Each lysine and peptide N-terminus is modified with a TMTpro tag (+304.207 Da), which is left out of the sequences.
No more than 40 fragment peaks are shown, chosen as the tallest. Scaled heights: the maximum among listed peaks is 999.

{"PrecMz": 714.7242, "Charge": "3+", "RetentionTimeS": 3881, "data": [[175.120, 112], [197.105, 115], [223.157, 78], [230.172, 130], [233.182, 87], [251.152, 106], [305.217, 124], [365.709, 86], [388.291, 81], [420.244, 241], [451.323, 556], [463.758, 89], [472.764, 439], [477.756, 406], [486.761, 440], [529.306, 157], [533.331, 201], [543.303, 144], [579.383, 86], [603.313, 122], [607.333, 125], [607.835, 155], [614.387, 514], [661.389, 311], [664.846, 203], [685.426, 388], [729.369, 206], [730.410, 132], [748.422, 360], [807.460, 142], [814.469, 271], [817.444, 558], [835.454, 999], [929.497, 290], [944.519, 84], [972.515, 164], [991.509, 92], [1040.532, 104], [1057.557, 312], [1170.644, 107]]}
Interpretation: DLQSSHLQDEAYK (99%)
Formula: C81[13C]14H150N20[15N]4O31
Precursor mass error: +12.0 ppm
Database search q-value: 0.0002
Protein match: Zinc finger protein 941 (Zfp941, Q3URY5)
Position in protein: 328-340
Neutral mass: 2141.151 Da
Order taken from the database: none
Fragment ions:
ion	m/z
y1 +K	451.32
y2 +Y	614.39
y3 +A	685.43
y4 +E	814.47
y5 +D	929.50
y6 +Q	1057.56
y7 +L	1170.64
b1 +D	420.24
b2 +L	533.33
b3 +Q	661.39
b4 +S	748.42
b5 +S	835.45
b6 +H	972.52
b6^2+	486.76
b7^2+ +L	543.30
b8^2+ +Q	607.33
b9^2+ +D	664.85
b10^2+ +E	729.37
y6-NH3	1040.53
b4-H2O	730.41
b5-H2O	817.44
b6-H2O^2+	477.76
a5	807.46
a6	944.52
int. HL-CO	223.16
int. HL	251.15
tag ion	305.22
b8^2+ 13C	607.84

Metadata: Sample origin: Mus musculus. Sample conditions: run type: fraction series; material: cerebellum; fraction: 54. Proteins were digested with trypsin. Fragment spectra were generated by HCD and measured on Orbitrap Exploris 480.